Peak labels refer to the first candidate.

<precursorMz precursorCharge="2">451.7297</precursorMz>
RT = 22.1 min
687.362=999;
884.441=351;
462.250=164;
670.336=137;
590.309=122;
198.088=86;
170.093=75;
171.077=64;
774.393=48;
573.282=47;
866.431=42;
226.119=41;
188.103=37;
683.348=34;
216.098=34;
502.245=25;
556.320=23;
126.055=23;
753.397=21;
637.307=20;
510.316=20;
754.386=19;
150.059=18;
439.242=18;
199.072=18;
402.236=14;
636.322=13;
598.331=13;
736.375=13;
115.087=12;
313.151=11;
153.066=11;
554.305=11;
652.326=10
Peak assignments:
| m/z | ion |
|---|---|
| 150.059 | y1 +M |
| 462.250 | y4 +GRV |
| 590.309 | y5 +Q |
| 687.362 | y6 +P |
| 774.393 | y7 +S |
| 216.098 | b2 +QS |
| 313.151 | b3 +P |
| 753.397 | b7 |
| 573.282 | y5-NH3 |
| 670.336 | y6-NH3 |
| 198.088 | b2-H2O |
| 199.072 | b2-NH3 |
| 636.322 | b6-H2O |
| 637.307 | b6-NH3 |
| 736.375 | b7-NH3 |
| 188.103 | a2 |
| 226.119 | int. PQ |
| 439.242 | int. PQGR |
Sequence: QSPQGRVM [0.99]
Mods: none
Chemical formula: C36H63N13O12S
Monoisotopic mass: 901.4440 Da
Error: +1.0 ppm
Protein: Poly(rC)-binding protein 1 (PCBP1, Q15365)
Species: Homo sapiens
Measured neutral mass: 901.445 Da
Order not shown by the fragments: G5-V7

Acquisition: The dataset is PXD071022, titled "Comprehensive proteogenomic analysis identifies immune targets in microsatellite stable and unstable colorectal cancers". Sampled organism(s): Homo sapiens. Recorded for this sample: material: primary tumor tissue (colon); clinical group: colorectal adenocarcinoma; extract: HLA class I peptides (W6/32 immunoprecipitation). Was there a digestion step? No, the peptides were measured without protease treatment. For these measurements the instrument was Orbitrap Ascend.